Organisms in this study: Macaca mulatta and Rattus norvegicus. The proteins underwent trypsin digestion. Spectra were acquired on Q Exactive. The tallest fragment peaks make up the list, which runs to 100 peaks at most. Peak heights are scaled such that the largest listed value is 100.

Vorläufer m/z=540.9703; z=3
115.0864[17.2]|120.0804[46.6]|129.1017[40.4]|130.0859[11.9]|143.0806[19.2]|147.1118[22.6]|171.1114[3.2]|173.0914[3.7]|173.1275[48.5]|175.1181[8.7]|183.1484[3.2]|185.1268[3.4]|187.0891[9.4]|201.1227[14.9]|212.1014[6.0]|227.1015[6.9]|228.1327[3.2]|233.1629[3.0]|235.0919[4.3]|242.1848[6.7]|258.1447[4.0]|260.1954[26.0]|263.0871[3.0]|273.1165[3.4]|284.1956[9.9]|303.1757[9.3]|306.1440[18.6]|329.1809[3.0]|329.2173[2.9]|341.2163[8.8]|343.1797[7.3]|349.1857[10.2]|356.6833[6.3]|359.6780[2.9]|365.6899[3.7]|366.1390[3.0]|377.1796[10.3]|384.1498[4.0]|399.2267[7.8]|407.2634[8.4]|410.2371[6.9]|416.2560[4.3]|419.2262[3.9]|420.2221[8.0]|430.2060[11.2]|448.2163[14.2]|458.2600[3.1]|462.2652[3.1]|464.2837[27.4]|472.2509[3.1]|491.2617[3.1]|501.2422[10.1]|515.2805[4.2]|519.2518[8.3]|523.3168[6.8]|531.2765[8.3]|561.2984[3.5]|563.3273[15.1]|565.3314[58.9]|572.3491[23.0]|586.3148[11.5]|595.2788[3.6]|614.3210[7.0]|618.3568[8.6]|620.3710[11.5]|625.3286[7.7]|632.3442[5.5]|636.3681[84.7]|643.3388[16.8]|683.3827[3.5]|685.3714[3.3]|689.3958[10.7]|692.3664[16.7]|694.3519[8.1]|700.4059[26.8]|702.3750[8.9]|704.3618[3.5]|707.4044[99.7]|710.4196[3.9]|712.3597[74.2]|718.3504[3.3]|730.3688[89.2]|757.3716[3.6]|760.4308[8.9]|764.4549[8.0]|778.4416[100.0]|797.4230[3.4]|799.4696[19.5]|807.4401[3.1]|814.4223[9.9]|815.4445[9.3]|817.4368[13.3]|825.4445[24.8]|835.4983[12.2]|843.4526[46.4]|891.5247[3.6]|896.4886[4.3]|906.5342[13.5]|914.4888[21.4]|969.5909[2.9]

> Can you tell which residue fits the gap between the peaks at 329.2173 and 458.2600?
Subtraction gives 129.0427, which matches the residue mass of glutamate (E) (129.0426).

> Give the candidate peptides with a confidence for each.
KTVEGAGSIAAATGFIK (99%)

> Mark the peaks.
115.0864 (internal-AA-CO), 120.0804 (imm. F), 129.1017 (y1-H2O+), 130.0859 (y1-NH3+), 143.0806 (internal-AA), 147.1118 (y1+), 173.0914 (internal-AT), 173.1275 (internal-TV-CO), 185.1268 (internal-IA), 201.1227 (internal-TV), 242.1848 (y2-H2O+), 258.1447 (b5++), 260.1954 (y2+), 273.1165 (internal-GAGS), 306.1440 (internal-TGF), 329.1809 (internal-AGSI), 329.2173 (b3+), 356.6833 (b8-H2O++), 365.6899 (b8++), 377.1796 (internal-ATGF), 407.2634 (y3+), 419.2262 (internal-TGFI), 458.2600 (b4+), 464.2837 (y4+), 515.2805 (b5+), 565.3314 (y5+), 586.3148 (b6+), 618.3568 (y6-H2O+), 625.3286 (b7-H2O+), 636.3681 (y6+), 643.3388 (b7+), 689.3958 (y7-H2O+), 702.3750 (a8+), 707.4044 (y7+), 712.3597 (b8-H2O+), 730.3688 (b8+), 760.4308 (y8-H2O+), 778.4416 (y8+), 825.4445 (b9-H2O+), 843.4526 (b9+), 891.5247 (y9+), 914.4888 (b10+)

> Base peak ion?
m/z 778.4416 corresponds to y8+, i.e. the last 8 residues (AAATGFIK), charge 1+.

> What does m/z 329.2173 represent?
At m/z 329.2173: b3+, corresponding to the first 3 residues (KTV), charge 1+.

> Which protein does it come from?
Alpha-synuclein (SNCA, P61143, Macaca mulatta), residues 80 to 96.